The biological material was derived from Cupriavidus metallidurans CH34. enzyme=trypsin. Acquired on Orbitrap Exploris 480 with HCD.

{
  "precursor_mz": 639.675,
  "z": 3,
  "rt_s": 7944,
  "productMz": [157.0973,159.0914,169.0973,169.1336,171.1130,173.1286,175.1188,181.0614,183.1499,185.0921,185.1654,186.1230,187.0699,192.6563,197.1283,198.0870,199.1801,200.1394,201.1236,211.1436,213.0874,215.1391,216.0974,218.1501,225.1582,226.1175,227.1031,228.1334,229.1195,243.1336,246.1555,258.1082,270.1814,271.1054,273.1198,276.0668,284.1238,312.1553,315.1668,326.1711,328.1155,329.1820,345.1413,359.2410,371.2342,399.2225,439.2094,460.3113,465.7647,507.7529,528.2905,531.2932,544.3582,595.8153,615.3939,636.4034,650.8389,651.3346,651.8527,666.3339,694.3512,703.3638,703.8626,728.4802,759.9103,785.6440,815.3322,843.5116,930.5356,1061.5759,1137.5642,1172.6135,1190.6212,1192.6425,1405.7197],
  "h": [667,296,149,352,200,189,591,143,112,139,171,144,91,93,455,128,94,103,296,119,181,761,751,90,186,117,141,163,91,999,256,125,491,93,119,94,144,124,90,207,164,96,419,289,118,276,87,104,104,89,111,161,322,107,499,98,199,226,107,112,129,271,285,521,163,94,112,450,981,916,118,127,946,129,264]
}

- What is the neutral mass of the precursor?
  1916.003 Da, which is the difference m/z − 1.00728 multiplied by 3.

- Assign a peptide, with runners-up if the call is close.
  GVLEISQEMSDLAK[Carbamidomethyl]LAR (very likely, 90%)

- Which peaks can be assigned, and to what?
  b2 at 157.0973 | internal IS-CO at 173.1286 | y1 at 175.1188 | internal SQ-H2O at 198.0870 | internal IS at 201.1236 | internal LE-CO at 215.1391 | internal SQ at 216.0974 | internal DL at 229.1195 | internal LE at 243.1336 | y2 at 246.1555 | internal QE at 258.1082 | b3 at 270.1814 | internal ISQ at 329.1820 | internal SQE at 345.1413 | y3 at 359.2410 | b4 at 399.2225 | y9^2 at 531.2932 | y4 at 544.3582 | y10^2 at 595.8153 | y5 at 615.3939 | y11-H2O^2 at 650.8389 | y11-NH3^2 at 651.3346 | y12-H2O^2 at 694.3512 | y12^2 at 703.3638 | y12^2 iso1 at 703.8626 | y6 at 728.4802 | y13^2 at 759.9103 | y7 at 843.5116 | y8 at 930.5356 | y9 at 1061.5759 | y10-H2O at 1172.6135 | y10 at 1190.6212 | y12 at 1405.7197

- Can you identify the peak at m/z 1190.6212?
  The ion y10 gives the peak at m/z 1190.6212; it corresponds to the last 10 residues (EMSDLAKLAR), charge 1+.

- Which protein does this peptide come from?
  Acetyltransferase component of pyruvate dehydrogenase complex (aceF, Q1LP43), residues 442 to 458.

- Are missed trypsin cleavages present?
  None present.